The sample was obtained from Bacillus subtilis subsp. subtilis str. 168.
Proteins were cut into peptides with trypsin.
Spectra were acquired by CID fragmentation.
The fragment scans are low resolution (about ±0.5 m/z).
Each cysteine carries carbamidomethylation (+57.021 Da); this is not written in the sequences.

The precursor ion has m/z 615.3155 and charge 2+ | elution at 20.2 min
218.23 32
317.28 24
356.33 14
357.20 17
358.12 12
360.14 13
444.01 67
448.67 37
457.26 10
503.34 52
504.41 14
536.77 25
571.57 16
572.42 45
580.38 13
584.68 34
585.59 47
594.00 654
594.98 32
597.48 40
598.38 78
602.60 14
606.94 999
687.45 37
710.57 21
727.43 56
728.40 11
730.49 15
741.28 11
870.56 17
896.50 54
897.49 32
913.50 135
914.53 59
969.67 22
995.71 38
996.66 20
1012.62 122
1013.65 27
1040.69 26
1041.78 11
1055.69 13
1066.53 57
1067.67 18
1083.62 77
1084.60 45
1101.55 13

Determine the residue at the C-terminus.
K (lysine).

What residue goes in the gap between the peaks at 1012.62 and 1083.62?
Observed 71.00, residue mass 71.04, matched to alanine (A).

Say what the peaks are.
218.23 = y(2); 317.28 = y(3); 444.01 = y(8)(2+); 503.34 = y(5); 504.41 = y(5) isotope; 536.77 = y(10)(2+); 727.43 = b(6); 728.40 = b(6) isotope; 896.50 = b(8)-NH3; 897.49 = b(8)-NH3 isotope; 913.50 = b(8); 914.53 = b(8) isotope; 1012.62 = b(9); 1013.65 = b(9) isotope; 1066.53 = b(10)-NH3; 1067.67 = b(10)-NH3 isotope; 1083.62 = b(10); 1084.60 = b(10) isotope

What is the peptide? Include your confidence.
[Carbamyl]-NGERQVGEVAK [85%]

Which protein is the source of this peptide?
Chaperone protein DnaK (dnaK, P17820), residues 44 to 54.